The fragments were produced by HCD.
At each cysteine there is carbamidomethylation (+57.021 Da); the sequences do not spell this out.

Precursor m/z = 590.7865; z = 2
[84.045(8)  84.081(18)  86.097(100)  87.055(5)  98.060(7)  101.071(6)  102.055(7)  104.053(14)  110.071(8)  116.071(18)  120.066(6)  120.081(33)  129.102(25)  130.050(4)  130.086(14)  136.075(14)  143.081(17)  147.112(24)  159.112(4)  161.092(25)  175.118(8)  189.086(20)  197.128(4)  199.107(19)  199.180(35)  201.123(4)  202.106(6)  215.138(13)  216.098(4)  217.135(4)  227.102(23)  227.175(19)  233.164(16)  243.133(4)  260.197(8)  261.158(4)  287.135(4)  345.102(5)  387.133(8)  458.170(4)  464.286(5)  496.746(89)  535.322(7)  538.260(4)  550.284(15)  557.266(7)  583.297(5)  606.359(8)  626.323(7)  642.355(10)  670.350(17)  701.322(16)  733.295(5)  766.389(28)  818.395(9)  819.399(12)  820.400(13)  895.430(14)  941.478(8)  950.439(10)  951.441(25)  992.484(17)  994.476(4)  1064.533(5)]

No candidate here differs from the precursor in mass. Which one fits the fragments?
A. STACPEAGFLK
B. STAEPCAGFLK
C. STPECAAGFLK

C: STPECAAGFLK. Count of matched b and y ions: 7 for A, 7 for B and 10 for C.

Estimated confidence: 0.99
Identified fragments: 84.045 [imm(E-H2O)]; 84.081 [imm(K-NH3)]; 86.097 [imm(L/I)]; 102.055 [imm(E)]; 120.081 [imm(F)]; 129.102 [y1-H2O]; 130.086 [y1-NH3]; 143.081 [internal AA]; 147.112 [y1]; 161.092 [a2]; 189.086 [b2]; 199.107 [internal TP]; 227.102 [internal PE]; 233.164 [internal FL-CO]; 260.197 [y2]; 261.158 [internal FL]; 387.133 [internal PEC]; 458.170 [internal PECA]; 464.286 [y4]; 496.746 [y9(2+)]; 535.322 [y5]; 538.260 [y10-H2O(2+)]; 606.359 [y6]; 766.389 [y7]; 895.430 [y8]; 992.484 [y9]